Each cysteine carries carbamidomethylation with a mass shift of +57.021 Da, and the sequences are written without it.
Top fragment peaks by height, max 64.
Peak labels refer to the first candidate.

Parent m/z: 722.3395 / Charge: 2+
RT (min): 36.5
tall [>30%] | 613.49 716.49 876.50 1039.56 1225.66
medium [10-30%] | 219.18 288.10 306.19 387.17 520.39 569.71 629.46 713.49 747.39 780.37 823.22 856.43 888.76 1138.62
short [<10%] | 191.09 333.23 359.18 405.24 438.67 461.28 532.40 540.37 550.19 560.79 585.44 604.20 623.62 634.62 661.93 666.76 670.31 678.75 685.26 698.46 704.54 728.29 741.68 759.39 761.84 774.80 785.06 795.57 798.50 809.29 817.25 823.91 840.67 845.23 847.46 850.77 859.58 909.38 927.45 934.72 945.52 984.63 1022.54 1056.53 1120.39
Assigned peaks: 333.23 [y3], 461.28 [y4], 532.40 [y5], 629.46 [y6], 716.49 [y7], 876.50 [y8], 1039.56 [y9], 520.39 [y9²⁺], 1138.62 [y10], 569.71 [y10²⁺], 1225.66 [y11], 613.49 [y11²⁺], 219.18 [b2], 306.19 [b3], 405.24 [b4], 728.29 [b6], 698.46 [y7-H2O], 1022.54 [y9-NH3], 288.10 [b3-H2O], 387.17 [b4-H2O], 191.09 [a2], 540.37 [a5], 713.49 [prec-H2O²⁺]
Interpretation: SMSVYCSPAKASR - 99%
Matched intensity: 68%
Bonds covered: 9 of 12
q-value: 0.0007
Protein's organism: Pogona vitticeps
Observed mass: 1442.664 Da

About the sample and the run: In terms of species, the sample is from Pogona vitticeps. Digestion of the proteins employed trypsin. Spectrometer: Orbitrap Fusion Lumos. Fragment m/z values are accurate only to about 0.5.